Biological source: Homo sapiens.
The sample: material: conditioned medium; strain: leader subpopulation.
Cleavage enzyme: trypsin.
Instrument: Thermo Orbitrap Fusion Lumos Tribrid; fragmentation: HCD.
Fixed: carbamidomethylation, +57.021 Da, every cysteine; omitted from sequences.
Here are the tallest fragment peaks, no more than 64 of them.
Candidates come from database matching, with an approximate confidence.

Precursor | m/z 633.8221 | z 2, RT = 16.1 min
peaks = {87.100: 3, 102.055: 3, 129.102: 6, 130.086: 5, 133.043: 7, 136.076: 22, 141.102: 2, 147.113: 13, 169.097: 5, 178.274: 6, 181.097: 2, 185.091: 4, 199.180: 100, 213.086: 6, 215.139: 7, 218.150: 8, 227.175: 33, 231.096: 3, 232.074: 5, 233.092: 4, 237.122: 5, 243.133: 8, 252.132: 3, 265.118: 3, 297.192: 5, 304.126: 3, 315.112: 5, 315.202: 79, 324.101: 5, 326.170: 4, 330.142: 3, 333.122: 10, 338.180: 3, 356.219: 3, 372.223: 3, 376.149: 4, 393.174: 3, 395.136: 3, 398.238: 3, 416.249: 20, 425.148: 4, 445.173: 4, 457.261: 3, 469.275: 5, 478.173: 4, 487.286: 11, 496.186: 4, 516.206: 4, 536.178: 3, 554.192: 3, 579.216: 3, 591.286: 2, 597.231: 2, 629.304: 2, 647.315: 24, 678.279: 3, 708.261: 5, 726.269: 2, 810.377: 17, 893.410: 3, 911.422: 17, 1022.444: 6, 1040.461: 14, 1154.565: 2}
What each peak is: 147.113 -> y(1) +K, 218.150 -> y(2) +A, 315.202 -> y(3) +P, 416.249 -> y(4) +T, 487.286 -> y(5) +A, 647.315 -> y(6) +C, 810.377 -> y(7) +Y, 911.422 -> y(8) +T, 1040.461 -> y(9) +E, 227.175 -> b(2) +LL, 356.219 -> b(3) +E, 457.261 -> b(4) +T, 129.102 -> y(1)-H2O, 130.086 -> y(1)-NH3, 297.192 -> y(3)-H2O, 398.238 -> y(4)-H2O, 469.275 -> y(5)-H2O, 629.304 -> y(6)-H2O, 893.410 -> y(8)-H2O, 1022.444 -> y(9)-H2O, 199.180 -> a(2), 141.102 -> int. PA-CO, 169.097 -> int. PA, 213.086 -> int. ET-H2O, 215.139 -> int. LE-CO, 231.096 -> int. ET, 232.074 -> int. CA, 237.122 -> int. TY-CO, 243.133 -> int. LE, 265.118 -> int. TY, 315.112 -> int. CAT-H2O, 324.101 -> int. YC, 333.122 -> int. CAT, 395.136 -> int. YCA, 425.148 -> int. TYC, 496.186 -> int. TYCA, 554.192 -> int. ETYC, 102.055 -> imm(E), 133.043 -> imm(C(cam)), 136.076 -> imm(Y)
Proposed peptides:
1. LLETYCATPAK, 99%
PTMs: only the fixed ones; Chemical formula: C56H91N13O18S; Monoisotopic mass: 1265.6326 Da; Precursor error: -2.3 ppm; Bond coverage: 9 of 10; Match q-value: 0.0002; Protein match: Insulin-like growth factor 2 (IGF2, P01344); Organism: Homo sapiens; Precursor neutral mass: 1265.630 Da; Specificity: one end was not made by the enzyme; Order not fixed by the main ion series: none